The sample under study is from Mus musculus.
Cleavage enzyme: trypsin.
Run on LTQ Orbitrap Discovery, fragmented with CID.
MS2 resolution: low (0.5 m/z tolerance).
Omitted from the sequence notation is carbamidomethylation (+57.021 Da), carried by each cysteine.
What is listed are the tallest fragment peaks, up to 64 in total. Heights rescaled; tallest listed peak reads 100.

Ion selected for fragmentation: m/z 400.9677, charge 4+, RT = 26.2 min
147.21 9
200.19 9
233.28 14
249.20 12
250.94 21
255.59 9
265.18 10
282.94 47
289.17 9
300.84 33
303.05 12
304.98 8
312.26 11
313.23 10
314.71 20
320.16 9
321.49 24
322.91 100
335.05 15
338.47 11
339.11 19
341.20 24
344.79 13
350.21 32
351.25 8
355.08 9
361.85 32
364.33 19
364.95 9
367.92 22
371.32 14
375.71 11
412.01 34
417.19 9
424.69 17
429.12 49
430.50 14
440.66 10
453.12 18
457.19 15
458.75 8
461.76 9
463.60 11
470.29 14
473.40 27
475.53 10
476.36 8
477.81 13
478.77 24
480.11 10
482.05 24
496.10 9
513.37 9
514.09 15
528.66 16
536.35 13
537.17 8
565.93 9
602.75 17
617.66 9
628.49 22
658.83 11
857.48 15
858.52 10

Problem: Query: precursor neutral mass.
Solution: (m/z − 1.00728) × 4 = 1599.842 Da.

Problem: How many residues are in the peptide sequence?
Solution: 14 residues in total.

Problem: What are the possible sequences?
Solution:
1. KKAAM[Oxidation]VVSEEDHLK 0.95

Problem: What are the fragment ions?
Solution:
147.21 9 y1
200.19 9 b4^2
233.28 14 ?
249.20 12 ?
250.94 21 ?
255.59 9 ?
265.18 10 ?
282.94 47 ?
289.17 9 ?
300.84 33 ?
303.05 12 ?
304.98 8 ?
312.26 11 ?
313.23 10 ?
314.71 20 ?
320.16 9 ?
321.49 24 ?
322.91 100 ?
335.05 15 ?
338.47 11 ?
339.11 19 ?
341.20 24 ?
344.79 13 ?
350.21 32 ?
351.25 8 ?
355.08 9 ?
361.85 32 ?
364.33 19 ?
364.95 9 ?
367.92 22 ?
371.32 14 ?
375.71 11 ?
412.01 34 ?
417.19 9 ?
424.69 17 ?
429.12 49 y7^2
430.50 14 ?
440.66 10 ?
453.12 18 ?
457.19 15 ?
458.75 8 ?
461.76 9 ?
463.60 11 ?
470.29 14 ?
473.40 27 ?
475.53 10 ?
476.36 8 ?
477.81 13 ?
478.77 24 y8^2
480.11 10 ?
482.05 24 ?
496.10 9 ?
513.37 9 ?
514.09 15 ?
528.66 16 ?
536.35 13 ?
537.17 8 ?
565.93 9 ?
602.75 17 b11^2
617.66 9 ?
628.49 22 ?
658.83 11 ?
857.48 15 y7
858.52 10 y7 isotope